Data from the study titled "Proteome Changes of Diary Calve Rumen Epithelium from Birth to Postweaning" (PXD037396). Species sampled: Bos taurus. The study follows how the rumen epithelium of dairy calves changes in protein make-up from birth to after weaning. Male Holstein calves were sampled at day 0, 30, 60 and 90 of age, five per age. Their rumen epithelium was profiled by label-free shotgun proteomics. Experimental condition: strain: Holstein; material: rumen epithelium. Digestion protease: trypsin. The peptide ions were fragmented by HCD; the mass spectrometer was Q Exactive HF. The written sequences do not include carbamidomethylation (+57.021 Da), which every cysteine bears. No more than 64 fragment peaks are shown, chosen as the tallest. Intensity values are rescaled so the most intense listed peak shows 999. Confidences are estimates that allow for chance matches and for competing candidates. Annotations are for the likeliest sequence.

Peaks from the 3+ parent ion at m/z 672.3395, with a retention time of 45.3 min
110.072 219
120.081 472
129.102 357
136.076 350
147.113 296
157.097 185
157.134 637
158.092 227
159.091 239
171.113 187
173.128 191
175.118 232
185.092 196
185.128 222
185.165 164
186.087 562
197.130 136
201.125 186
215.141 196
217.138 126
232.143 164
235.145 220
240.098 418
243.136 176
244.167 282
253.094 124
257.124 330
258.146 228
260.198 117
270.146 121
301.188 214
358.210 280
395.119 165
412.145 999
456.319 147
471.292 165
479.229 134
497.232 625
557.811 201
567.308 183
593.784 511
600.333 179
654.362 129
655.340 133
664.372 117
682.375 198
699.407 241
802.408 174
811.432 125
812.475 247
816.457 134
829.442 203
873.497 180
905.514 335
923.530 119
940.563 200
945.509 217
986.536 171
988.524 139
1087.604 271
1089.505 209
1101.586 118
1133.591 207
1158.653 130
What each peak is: y1 147.113; y10 1089.505; y11++ 593.784; b2 185.092; b7 682.375; b8 829.442; y1-H2O 129.102; b7-H2O 664.372; b8-H2O 811.432; a2 157.097; immonium F 120.081
Candidate: SPPSVTLFPPSTEELN[+0.9840]GNK
Confidence: possible, 60%
Also possible: SPPSVTLFPPSTEELNGN[+0.9840]K (unlikely, 10%)
The fragments leave the site open.
Observed mass: 2013.997 Da